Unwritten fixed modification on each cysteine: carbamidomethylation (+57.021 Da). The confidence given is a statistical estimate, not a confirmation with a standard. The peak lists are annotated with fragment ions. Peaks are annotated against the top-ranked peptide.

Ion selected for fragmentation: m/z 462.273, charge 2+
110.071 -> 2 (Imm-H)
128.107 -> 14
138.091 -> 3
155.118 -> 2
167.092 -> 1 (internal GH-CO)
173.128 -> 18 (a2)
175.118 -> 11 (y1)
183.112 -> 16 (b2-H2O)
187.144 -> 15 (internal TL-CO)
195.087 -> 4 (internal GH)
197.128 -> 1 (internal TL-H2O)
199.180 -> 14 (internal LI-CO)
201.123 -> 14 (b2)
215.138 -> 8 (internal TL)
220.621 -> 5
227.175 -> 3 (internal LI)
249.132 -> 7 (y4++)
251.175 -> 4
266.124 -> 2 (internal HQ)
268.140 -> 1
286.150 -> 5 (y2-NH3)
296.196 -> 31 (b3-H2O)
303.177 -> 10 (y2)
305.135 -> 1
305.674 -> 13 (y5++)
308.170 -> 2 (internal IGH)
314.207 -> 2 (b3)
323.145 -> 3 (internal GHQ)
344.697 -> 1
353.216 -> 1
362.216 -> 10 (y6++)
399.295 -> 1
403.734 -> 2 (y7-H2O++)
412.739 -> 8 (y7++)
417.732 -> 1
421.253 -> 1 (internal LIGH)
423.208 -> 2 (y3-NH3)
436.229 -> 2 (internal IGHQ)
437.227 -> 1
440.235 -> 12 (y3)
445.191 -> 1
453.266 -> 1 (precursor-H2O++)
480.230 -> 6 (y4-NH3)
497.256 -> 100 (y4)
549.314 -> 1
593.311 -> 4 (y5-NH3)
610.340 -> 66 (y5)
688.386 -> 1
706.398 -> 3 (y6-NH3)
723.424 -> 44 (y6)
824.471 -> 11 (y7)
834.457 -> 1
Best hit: VTLIGHQR (0.99)
Chemical formula: C40H70N14O11
Matched intensity: 92%
Protein match: Zinc finger protein 169 (ZNF169, Q14929)
Species: Homo sapiens
Measured neutral mass: 922.531 Da
Stretches of unproven order: none

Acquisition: This sample is of Homo sapiens origin. The enzyme used for digestion was trypsin. Fragmentation | HCD.